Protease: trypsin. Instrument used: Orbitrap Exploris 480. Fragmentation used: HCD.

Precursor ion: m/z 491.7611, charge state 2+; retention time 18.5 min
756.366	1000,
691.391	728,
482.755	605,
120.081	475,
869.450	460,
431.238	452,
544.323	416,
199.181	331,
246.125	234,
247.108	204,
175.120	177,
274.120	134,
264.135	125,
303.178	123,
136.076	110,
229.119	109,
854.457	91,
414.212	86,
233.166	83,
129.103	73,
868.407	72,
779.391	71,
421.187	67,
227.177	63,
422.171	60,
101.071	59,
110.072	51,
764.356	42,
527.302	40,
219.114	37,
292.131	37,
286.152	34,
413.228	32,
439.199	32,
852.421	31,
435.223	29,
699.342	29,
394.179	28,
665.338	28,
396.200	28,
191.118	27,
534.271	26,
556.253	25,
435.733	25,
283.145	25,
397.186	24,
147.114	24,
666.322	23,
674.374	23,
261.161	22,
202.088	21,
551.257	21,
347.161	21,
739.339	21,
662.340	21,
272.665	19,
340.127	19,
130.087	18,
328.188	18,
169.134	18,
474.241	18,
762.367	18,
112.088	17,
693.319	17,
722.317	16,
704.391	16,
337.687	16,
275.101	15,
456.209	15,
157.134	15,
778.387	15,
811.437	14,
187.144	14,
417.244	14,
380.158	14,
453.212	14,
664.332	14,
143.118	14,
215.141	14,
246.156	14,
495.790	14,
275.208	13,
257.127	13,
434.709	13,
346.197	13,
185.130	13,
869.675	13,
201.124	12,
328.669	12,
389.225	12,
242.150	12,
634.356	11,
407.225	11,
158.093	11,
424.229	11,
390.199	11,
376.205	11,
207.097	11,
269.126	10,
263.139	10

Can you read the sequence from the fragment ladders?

The 2+ precursor ion, m/z 491.7611, has neutral mass 981.508 Da.

The y series goes from the C-terminus, and its starting value is water plus a proton (19.018):
y1 175.120: +156.102 = R
y2 303.178: +128.058 = Q
y3 431.238: +128.060 = Q
y4 544.323: +113.085 = L/I
y5 691.391: +147.068 = F
y6 854.457: +163.066 = Y
Delta mass, final y ion to intact peptide (MH+): 128.06 = Q

b series, N-terminal end first, starting from the mass of a proton (1.007):
b2 292.131: +291.124 = a mass that would fit Q + Y
b3 439.199: +147.068 = F

Peptide: QYFIQQR | calculated mass: 981.503 Da. Caveat: nothing in these steps tells L from I.

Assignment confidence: 99%
Interpreted peaks:
175.120,y1
303.178,y2
431.238,y3
544.323,y4
272.665,y4++
691.391,y5
346.197,y5++
854.457,y6
292.131,b2
439.199,b3
158.093,y1-NH3
286.152,y2-NH3
413.228,y3-H2O
414.212,y3-NH3
337.687,y5-NH3++
274.120,b2-H2O
275.101,b2-NH3
421.187,b3-H2O
422.171,b3-NH3
534.271,b4-H2O
101.071,a1
264.135,a2
482.755,parent-H2O++
233.166,internal-FI-CO
242.150,internal-IQ
257.127,internal-QQ
261.161,internal-FI
112.088,imm R-NH3
120.081,imm F
136.076,imm Y